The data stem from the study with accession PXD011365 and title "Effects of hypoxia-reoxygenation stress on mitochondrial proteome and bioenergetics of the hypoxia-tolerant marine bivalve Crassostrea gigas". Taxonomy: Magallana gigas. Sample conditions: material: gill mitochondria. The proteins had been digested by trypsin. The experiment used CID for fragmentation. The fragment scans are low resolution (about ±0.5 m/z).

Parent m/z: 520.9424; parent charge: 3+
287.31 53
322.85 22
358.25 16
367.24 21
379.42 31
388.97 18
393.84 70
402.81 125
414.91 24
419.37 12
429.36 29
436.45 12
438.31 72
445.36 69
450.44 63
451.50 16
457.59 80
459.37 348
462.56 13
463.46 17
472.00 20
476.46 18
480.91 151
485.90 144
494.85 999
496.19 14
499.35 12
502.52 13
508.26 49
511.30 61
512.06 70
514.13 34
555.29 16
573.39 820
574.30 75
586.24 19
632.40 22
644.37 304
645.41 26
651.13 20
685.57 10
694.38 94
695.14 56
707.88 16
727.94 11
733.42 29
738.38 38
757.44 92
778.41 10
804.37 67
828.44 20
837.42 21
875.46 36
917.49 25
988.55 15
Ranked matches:
  M[Oxidation]QKEVTALAPPTMK (prob. 99%)
PTMs: oxidation on M1
Molecular formula: C67H117N17O21S2
Share of listed intensity explained: 71%
Bond coverage: 5 of 13
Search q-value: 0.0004
Fragment annotation: 573.39 -> y5; 287.31 -> y5++; 644.37 -> y6; 322.85 -> y6++; 757.44 -> y7; 828.44 -> y8; 414.91 -> y8++; 632.40 -> b5; 733.42 -> b6; 367.24 -> b6++; 804.37 -> b7; 402.81 -> b7++; 917.49 -> b8; 459.37 -> b8++; 494.85 -> b9++; 485.90 -> b9-H2O++; 574.30 -> y5 isotope; 645.41 -> y6 isotope